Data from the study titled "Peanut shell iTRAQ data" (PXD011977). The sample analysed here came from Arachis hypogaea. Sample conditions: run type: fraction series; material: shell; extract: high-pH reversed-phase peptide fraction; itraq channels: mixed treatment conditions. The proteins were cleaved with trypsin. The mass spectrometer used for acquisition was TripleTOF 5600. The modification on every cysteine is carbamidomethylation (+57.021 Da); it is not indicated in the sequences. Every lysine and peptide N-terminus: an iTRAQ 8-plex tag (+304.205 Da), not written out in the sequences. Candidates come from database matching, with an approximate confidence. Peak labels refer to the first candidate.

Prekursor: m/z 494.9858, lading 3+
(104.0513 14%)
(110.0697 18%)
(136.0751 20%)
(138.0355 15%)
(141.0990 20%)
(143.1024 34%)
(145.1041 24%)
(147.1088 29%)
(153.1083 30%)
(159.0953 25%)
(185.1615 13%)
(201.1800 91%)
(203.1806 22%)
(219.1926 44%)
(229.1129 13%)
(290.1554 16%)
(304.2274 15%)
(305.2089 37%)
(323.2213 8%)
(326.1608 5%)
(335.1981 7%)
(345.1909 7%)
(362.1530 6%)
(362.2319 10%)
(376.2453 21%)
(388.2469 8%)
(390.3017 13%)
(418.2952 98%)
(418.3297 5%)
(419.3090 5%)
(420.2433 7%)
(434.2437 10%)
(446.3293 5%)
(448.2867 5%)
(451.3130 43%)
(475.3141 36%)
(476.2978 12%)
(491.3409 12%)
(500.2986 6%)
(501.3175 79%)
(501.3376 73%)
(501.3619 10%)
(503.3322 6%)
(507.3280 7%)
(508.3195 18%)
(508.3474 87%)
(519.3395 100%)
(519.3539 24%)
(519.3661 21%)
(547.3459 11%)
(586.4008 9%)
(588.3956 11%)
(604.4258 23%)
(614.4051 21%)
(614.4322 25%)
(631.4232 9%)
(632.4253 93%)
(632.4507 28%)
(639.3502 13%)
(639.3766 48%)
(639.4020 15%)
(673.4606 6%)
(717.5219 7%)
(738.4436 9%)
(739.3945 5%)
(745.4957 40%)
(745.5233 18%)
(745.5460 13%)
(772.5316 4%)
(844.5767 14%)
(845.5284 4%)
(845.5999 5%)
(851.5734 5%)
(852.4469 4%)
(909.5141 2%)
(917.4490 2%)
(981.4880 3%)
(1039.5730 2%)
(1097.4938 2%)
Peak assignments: {"451.3130": "y1", "639.3766": "y3", "738.4436": "y4", "418.2952": "b1", "519.3395": "b2", "632.4253": "b3", "844.5767": "b5", "501.3376": "b2-H2O", "390.3017": "a1", "491.3409": "a2", "604.4258": "a3", "104.0513": "immonium M", "305.2089": "intact tag"}
Call: LTILVMGK
Match confidence: high, 99%
PTMs: only the fixed ones
Formula: C54[13C]14H123N15[15N]2O16S
Intensity explained: 34%
Bonds covered: 6 of 7
Precursor neutral mass: 1481.936 Da
Order not shown by the fragments: M6-G7